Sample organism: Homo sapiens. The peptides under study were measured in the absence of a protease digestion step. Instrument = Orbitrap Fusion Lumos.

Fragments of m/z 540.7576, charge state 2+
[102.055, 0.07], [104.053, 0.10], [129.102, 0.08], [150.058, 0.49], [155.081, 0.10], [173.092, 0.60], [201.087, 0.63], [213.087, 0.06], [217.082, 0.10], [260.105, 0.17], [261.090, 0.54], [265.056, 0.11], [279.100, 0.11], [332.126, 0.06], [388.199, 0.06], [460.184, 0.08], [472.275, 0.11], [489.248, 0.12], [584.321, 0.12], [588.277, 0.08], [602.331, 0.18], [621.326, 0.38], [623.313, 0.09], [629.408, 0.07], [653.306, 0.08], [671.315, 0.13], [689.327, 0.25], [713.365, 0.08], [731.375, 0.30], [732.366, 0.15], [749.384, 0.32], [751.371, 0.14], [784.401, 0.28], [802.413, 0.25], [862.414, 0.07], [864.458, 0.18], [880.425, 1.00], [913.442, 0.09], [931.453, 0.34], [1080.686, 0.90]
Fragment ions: y1 +M at 150.058, y2 +E at 279.100, y5 +KTI at 621.326, y6 +Q at 749.384, y7 +M at 880.425, b2 +AE at 201.087, b3 +M at 332.126, b4 +Q at 460.184, b5 +K at 588.277, b6 +T at 689.327, b7 +I at 802.413, b8 +E at 931.453, y2-H2O at 261.090, y6-H2O at 731.375, y7-H2O at 862.414, b6-H2O at 671.315, b7-H2O at 784.401, b8-H2O at 913.442, a2 at 173.092, int(MQ) at 260.105, int(MQK) at 388.199, int(KTIE) at 472.275, int(MQKT) at 489.248, imm E at 102.055, imm M at 104.053
Top hit: AEMQKTIEM [secure]
Chemical formula: C44H77N11O16S2 | Calculated mass: 1079.4991 Da | Precursor error: +1.4 ppm | Intensity explained: 73% | Protein's organism: Homo sapiens | Neutral mass: 1079.501 Da